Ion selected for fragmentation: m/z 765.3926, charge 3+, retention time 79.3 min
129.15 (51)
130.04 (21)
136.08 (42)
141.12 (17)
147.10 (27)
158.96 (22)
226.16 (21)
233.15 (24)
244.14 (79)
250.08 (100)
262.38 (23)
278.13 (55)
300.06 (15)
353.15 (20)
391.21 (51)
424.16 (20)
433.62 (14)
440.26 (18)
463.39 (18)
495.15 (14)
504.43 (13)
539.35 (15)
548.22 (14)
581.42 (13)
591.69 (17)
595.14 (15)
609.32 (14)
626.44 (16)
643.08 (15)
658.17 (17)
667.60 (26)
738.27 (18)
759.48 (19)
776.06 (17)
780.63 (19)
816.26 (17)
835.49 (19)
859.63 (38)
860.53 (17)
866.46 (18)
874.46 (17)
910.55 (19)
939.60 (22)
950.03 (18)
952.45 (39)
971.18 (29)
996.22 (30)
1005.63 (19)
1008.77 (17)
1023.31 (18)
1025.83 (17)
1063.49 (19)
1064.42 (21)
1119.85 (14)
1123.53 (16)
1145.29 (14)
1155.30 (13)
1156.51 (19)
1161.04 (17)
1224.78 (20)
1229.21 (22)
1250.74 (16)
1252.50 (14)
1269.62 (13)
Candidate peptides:
#1 NYIWSQDYTDVEIKVPVPK (99%)
Modifications: none; Chemical formula: C107H160N24O32; Matched intensity: 46%; Order not shown by the fragments: N1-Y2, Q6-Y8, T9-E12, P16-V17
Annotated peaks: y1-18 129.15; Y immonium 136.08; y1 147.10; W immonium 158.96; y2-18 226.16; y2 244.14; a2 250.08; b2 278.13; b3 391.21; y4 440.26; y5 539.35; y6 667.60; prec-18(3+) 759.48; y7 780.63; y14(2+) 816.26; y15(2+) 859.63; y16(2+) 952.45; y9 or y17(2+) 1008.77; y11 1224.78

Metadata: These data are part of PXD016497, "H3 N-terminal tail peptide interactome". The material is from Xenopus laevis. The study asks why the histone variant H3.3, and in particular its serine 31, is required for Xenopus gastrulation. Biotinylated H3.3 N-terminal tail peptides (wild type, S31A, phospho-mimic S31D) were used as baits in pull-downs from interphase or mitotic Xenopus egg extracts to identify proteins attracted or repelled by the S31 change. Proteolysis: trypsin. Fragmentation by HCD; spectra measured on Orbitrap Fusion. Fragment masses are of low resolution, good to about 0.5 m/z.